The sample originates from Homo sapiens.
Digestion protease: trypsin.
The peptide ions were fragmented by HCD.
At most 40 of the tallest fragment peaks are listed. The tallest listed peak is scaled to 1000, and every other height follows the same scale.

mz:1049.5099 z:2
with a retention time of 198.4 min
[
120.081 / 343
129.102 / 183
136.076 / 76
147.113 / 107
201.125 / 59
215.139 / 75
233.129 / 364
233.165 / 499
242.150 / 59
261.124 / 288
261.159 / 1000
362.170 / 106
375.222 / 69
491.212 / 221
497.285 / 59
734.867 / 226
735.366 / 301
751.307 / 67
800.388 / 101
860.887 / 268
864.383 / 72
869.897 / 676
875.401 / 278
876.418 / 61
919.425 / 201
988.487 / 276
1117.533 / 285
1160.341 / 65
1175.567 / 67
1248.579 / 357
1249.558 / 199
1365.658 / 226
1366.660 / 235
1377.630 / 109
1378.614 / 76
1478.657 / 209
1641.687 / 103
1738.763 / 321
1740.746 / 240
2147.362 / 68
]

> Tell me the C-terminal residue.
It is lysine (K).

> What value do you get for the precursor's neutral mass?
Using (m/z − 1.00728) × 2, the mass is 2097.005 Da.

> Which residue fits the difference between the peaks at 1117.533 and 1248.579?
Gap: 131.046 | Match: methionine (M) | Residue mass: 131.040

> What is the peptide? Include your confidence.
LFVPYTEMEIENEQVEK
Probability: 99%

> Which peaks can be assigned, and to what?
Imm-F	120.081
y1-H2O	129.102
Imm-Y	136.076
y1	147.113
internal PY-CO	233.129
a2	233.165
internal PY	261.124
b2	261.159
internal PYT	362.170
y3	375.222
internal PYTE	491.212
y14-H2O²⁺	860.887
y14²⁺	869.897
y7	875.401
y15²⁺	919.425
y8	988.487
y9	1117.533
y10	1248.579
y11	1377.630
y12	1478.657
y14	1738.763

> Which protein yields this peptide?
Rab proteins geranylgeranyltransferase component A 1 (CHM, P24386), residues 527 to 543.

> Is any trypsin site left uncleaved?
Count: 0.